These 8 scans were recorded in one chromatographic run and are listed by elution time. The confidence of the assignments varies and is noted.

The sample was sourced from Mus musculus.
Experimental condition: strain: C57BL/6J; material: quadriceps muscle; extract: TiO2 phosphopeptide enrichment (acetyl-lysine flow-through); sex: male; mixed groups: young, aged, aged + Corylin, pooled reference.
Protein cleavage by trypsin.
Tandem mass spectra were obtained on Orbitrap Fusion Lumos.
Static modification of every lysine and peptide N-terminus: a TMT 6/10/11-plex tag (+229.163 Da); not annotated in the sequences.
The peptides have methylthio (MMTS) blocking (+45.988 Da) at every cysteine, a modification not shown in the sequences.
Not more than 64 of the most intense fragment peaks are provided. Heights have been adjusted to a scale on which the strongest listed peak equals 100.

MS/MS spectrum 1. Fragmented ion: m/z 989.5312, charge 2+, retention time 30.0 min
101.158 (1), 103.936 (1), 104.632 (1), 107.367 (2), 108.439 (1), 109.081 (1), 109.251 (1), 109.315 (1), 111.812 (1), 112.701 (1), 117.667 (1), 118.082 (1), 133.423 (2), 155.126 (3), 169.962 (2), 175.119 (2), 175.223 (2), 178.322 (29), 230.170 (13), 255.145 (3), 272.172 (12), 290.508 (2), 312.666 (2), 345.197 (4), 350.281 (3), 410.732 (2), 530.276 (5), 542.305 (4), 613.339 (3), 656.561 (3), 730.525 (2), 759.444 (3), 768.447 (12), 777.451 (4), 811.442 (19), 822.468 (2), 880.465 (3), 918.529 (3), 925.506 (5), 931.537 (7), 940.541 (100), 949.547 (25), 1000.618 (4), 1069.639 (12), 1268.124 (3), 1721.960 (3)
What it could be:
1) DANIKS(ph)PTAQAAPR (prob. 99%)
Ions assigned:
175.119,y1+
272.172,y2+
542.305,y5+
613.339,y6+
811.442,y8+
345.197,b1+
530.276,b3+
1000.618,b5+
255.145,y2-NH3+
880.465,y9-H3PO4+
768.447,y13-H3PO4++
1069.639,b6-H3PO4+
940.541,prec-H3PO4++
230.170,whole tag

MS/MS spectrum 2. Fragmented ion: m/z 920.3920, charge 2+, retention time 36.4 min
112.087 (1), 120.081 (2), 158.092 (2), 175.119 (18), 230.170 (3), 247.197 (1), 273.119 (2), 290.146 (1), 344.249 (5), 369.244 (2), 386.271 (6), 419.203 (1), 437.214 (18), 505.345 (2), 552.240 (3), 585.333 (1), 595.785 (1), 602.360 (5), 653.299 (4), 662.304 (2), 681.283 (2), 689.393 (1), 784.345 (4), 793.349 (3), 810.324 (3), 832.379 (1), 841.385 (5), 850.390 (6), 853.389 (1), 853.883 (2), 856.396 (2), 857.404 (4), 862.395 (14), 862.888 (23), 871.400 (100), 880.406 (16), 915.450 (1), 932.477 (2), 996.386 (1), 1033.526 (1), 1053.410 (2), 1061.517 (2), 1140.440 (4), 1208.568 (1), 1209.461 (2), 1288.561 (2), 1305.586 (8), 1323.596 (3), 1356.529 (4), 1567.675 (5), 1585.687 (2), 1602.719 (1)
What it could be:
1) RFS(ph)SGGEEEDFDR (prob. 98%)
Ions assigned:
175.119,y1+
290.146,y2+
437.214,y3+
552.240,y4+
681.283,y5+
810.324,y6+
996.386,y8+
1053.410,y9+
1140.440,y10+
386.271,b1+
158.092,y1-NH3+
273.119,y2-NH3+
419.203,y3-H2O+
1209.461,y11-H3PO4+
1356.529,y12-H3PO4+
602.360,b3-H3PO4+
689.393,b4-H3PO4+
932.477,b7-H3PO4+
1061.517,b8-H3PO4+
595.785,b9-H3PO4++
1305.586,b10-H3PO4+
653.299,b10-H3PO4++
1567.675,b12-H3PO4+
784.345,b12-H3PO4++
505.345,a2+
871.400,prec-H3PO4++
112.087,imm R-NH3
120.081,imm F
230.170,whole tag

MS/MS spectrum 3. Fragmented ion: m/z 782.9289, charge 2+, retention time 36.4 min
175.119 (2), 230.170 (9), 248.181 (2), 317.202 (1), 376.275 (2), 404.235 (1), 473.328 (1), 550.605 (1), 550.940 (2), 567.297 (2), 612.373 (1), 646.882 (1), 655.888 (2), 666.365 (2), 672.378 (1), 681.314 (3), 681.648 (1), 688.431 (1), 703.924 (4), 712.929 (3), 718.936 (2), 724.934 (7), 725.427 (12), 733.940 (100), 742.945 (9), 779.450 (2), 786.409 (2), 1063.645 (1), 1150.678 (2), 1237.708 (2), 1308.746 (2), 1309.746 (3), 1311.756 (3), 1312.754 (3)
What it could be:
1) SSYVLSKS(ph)R (prob. 85%)
2) SSYVLS(ph)KSR (prob. 15%)
Positional isomers that this scan does not fully resolve.
Ions assigned (best match):
175.119,y1+
786.409,y4+
317.202,b1+
404.235,b2+
567.297,b3+
666.365,b4+
779.450,b5+
612.373,b7++
688.431,y4-H3PO4+
1063.645,y7-H3PO4+
1150.678,y8-H3PO4+
646.882,b8-H3PO4++
733.940,prec-H3PO4++
230.170,whole tag

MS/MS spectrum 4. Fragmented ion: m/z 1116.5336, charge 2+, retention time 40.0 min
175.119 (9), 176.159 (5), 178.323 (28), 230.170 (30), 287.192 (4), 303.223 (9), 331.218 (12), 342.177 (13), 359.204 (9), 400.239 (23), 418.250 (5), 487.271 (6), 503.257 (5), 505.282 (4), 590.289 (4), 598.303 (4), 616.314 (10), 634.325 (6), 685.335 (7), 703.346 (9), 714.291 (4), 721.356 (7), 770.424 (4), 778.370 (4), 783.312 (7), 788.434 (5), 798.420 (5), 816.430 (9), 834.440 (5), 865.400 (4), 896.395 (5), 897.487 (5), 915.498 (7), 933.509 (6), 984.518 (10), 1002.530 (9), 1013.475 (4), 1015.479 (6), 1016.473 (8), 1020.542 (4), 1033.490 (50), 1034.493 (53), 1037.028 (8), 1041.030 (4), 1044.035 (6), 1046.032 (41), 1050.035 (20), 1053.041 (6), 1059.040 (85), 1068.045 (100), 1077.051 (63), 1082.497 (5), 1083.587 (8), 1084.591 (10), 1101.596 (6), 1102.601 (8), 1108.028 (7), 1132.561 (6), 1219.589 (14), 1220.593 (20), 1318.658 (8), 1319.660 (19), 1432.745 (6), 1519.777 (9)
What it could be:
1) TSS(ph)ESIVSVPASSTSGSPSR (prob. 50%)
2) TSSES(ph)IVSVPASSTSGSPSR (prob. 40%)
3) TS(ph)SESIVSVPASSTSGSPSR (prob. 10%)
Positional isomers that this scan does not fully resolve.
Ions assigned (best match):
175.119,y1+
359.204,y3+
503.257,y5+
590.289,y6+
778.370,y8+
865.400,y9+
1033.490,y11+
1132.561,y12+
1219.589,y13+
1318.658,y14+
331.218,b1+
418.250,b2+
714.291,b4+
1013.475,b7+
342.177,y3-NH3+
1015.479,y11-H2O+
1016.473,y11-NH3+
400.239,b2-H2O+
487.271,b3-H3PO4+
616.314,b4-H3PO4+
703.346,b5-H3PO4+
783.312,b5-H2O+
816.430,b6-H3PO4+
896.395,b6-H2O+
915.498,b7-H3PO4+
1002.530,b8-H3PO4+
1082.497,b8-H2O+
1101.596,b9-H3PO4+
303.223,a1+
1108.028,prec-NH3++
230.170,whole tag
1034.493,y11+ 13C
1102.601,b9-H3PO4+ 13C
1220.593,y13+ 13C

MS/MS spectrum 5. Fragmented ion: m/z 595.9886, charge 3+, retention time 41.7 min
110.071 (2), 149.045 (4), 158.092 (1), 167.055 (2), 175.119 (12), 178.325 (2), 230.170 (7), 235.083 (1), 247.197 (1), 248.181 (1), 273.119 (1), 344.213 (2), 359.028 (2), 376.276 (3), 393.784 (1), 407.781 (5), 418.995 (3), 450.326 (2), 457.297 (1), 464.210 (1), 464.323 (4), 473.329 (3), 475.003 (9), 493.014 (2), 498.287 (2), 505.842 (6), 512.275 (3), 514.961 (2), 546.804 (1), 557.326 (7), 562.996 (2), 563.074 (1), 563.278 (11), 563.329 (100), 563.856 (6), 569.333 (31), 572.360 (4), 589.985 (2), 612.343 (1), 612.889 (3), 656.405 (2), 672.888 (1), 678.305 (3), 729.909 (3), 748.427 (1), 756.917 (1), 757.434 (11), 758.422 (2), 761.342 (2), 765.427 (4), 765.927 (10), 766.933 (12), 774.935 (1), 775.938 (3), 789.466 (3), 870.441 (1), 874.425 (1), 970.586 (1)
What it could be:
1) NLKIT(ph)DVSSDR (prob. 99%)
Ions assigned:
175.119,y1+
464.210,y4+
563.278,y5+
678.305,y6+
344.213,b1+
457.297,b2+
407.781,b3++
464.323,b4++
612.343,b6++
158.092,y1-NH3+
273.119,y2-NH3+
761.342,y7-H3PO4+
874.425,y8-H3PO4+
672.888,y10-H3PO4++
505.842,b5-H3PO4++
612.889,b7-H3PO4++
656.405,b8-H3PO4++
757.434,b10-H3PO4++
563.329,prec-H3PO4+++
589.985,prec-H2O+++
230.170,whole tag

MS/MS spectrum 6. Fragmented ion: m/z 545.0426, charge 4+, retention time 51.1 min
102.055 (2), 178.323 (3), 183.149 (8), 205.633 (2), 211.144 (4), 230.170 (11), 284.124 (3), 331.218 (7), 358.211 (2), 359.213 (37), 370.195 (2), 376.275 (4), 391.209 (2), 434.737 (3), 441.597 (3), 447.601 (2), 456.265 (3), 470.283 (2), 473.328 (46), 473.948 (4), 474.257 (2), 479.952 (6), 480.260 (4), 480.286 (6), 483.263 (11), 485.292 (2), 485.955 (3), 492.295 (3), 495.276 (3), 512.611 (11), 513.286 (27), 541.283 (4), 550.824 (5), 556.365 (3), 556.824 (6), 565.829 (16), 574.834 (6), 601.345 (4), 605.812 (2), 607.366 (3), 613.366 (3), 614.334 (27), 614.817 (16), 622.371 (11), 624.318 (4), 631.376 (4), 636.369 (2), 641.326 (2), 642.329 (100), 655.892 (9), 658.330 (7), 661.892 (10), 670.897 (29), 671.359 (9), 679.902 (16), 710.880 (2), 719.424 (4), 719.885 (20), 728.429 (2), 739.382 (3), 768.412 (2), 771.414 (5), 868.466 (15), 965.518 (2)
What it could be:
1) EPGEPPLFSRPST(ph)PK (prob. 70%)
2) EPGEPPLFSRPS(ph)TPK (prob. 20%)
3) EPGEPPLFS(ph)RPSTPK (prob. 10%)
Positional isomers that this scan does not fully resolve.
Ions assigned (best match):
376.275,y1+
473.328,y2+
541.283,y7++
614.817,y8++
671.359,y9++
719.885,y10++
480.260,y10+++
768.412,y11++
512.611,y11+++
359.213,b1+
456.265,b2+
513.286,b3+
642.329,b4+
739.382,b5+
556.365,y3-H3PO4+
492.295,y7-H3PO4++
565.829,y8-H3PO4++
605.812,y8-H2O++
622.371,y9-H3PO4++
670.897,y10-H3PO4++
710.880,y10-H2O++
719.424,y11-H3PO4++
495.276,b3-H2O+
624.318,b4-H2O+
331.218,a1+
485.292,a3+
614.334,a4+
183.149,int(PL-CO)
211.144,int(PL)
284.124,int(PGE)
358.211,int(PLF)
391.209,int(FSR)
601.345,int(PLFSR)
102.055,imm E
230.170,whole tag

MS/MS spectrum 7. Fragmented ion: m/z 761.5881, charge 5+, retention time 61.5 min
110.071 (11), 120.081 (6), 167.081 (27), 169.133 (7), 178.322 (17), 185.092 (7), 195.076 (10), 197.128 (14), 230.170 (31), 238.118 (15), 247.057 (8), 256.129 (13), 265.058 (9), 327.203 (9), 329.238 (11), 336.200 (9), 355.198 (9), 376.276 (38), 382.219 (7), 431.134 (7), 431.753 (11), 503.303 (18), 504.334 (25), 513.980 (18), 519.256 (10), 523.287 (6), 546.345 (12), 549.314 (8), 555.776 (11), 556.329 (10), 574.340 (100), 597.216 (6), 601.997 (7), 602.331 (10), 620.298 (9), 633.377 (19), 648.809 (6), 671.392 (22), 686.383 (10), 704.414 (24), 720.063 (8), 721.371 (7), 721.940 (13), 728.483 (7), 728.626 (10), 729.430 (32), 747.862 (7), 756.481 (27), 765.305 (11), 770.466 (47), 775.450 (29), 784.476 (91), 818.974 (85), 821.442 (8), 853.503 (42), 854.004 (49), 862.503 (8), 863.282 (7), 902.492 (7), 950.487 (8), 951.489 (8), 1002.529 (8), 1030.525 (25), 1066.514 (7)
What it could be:
1) VSSAPIPCPS(ph)PSPAPSAVPS(ph)PPKNVAAEQK (prob. 40%)
2) VSSAPIPCPSPS(ph)PAPSAVPS(ph)PPKNVAAEQK (prob. 40%)
3) VSSAPIPCPSPSPAPS(ph)AVPS(ph)PPKNVAAEQK (prob. 10%)
Positional isomers that this scan does not fully resolve.
Ions assigned (best match):
376.276,y1+
504.334,y2+
633.377,y3+
704.414,y4+
775.450,y5+
721.940,y9++
770.466,y10++
513.980,y10+++
902.492,y12++
601.997,y12+++
720.063,y16+++
329.238,b1+
503.303,b3+
574.340,b4+
671.392,b5+
784.476,b6+
1030.525,b8+
853.503,y12-H3PO4++
556.329,b4-H2O+
546.345,a4+
756.481,a6+
1002.529,a8+
167.081,int(PS-H2O)
169.133,int(VP-CO)
185.092,int(PS)
197.128,int(VP)
238.118,int(SAP-H2O)
247.057,int(PC)
256.129,int(SAP)
265.058,int(PS(ph))
355.198,int(PSAV)
523.287,int(PAPSAV)
230.170,whole tag
602.331,y12+++ 13C
854.004,y12-H3PO4++ 13C

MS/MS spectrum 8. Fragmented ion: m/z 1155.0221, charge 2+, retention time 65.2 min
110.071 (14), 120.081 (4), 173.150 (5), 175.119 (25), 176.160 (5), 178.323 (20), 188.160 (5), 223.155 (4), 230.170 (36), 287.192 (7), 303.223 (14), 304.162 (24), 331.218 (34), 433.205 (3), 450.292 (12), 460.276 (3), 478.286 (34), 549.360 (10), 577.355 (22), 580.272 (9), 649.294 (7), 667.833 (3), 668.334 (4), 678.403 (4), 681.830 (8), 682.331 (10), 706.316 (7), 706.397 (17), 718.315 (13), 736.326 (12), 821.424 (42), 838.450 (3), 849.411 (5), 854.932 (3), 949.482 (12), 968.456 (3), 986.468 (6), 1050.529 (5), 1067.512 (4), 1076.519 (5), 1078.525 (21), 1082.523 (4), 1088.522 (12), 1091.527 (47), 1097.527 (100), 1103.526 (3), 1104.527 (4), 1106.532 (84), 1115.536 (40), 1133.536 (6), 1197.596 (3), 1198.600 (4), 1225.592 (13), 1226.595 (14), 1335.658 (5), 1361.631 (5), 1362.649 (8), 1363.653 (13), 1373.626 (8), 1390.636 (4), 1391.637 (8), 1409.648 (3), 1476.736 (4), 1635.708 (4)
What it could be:
1) TFVEDQEFHISS(ph)FEER (prob. 90%)
2) TFVEDQEFHIS(ph)SFEER (prob. 5%)
Positional isomers that this scan does not fully resolve.
Ions assigned (best match):
175.119,y1+
304.162,y2+
433.205,y3+
580.272,y4+
331.218,b1+
478.286,b2+
577.355,b3+
706.397,b4+
821.424,b5+
949.482,b6+
1078.525,b7+
1225.592,b8+
1362.649,b9+
681.830,b9++
649.294,y5-H3PO4+
736.326,y6-H3PO4+
849.411,y7-H3PO4+
986.468,y8-H3PO4+
1133.536,y9-H3PO4+
1390.636,y11-H3PO4+
460.276,b2-H2O+
303.223,a1+
450.292,a2+
549.360,a3+
678.403,a4+
1050.529,a7+
1197.596,a8+
110.071,imm H
120.081,imm F
230.170,whole tag
682.331,b9++ 13C
1198.600,a8+ 13C
1226.595,b8+ 13C